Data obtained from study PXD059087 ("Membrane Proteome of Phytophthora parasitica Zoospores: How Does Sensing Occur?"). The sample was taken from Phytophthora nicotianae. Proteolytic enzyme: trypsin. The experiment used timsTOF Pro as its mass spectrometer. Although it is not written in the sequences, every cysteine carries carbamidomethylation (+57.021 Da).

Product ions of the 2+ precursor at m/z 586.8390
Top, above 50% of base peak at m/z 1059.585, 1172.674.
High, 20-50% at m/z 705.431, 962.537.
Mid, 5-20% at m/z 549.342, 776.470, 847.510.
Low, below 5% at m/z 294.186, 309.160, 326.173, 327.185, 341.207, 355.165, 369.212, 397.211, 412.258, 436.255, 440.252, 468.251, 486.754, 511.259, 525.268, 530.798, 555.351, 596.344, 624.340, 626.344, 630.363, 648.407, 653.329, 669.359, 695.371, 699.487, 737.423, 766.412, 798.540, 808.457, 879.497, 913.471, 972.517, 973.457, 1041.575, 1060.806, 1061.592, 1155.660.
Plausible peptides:
- LPDAAGVIAAFK - very strong
PTMs: none | Precursor mass error: +2.8 ppm | Share of listed intensity explained: 89% | Backbone bonds with an ion: 10 of 11 | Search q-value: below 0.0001 | Residues whose order the peaks leave open: F11-K12
Fragment assignments: 294.186 (y2); 326.173 (b3); 355.165 (int PDAA); 369.212 (a4); 397.211 (b4); 436.255 (y4); 440.252 (a5); 468.251 (b5); 525.268 (b6); 549.342 (y5); 596.344 (a7); 624.340 (b7); 648.407 (y6); 705.431 (y7); 737.423 (b8); 776.470 (y8); 808.457 (b9); 847.510 (y9); 879.497 (b10); 962.537 (y10); 1041.575 (y11-H2O); 1059.585 (y11); 1172.674 (precursor)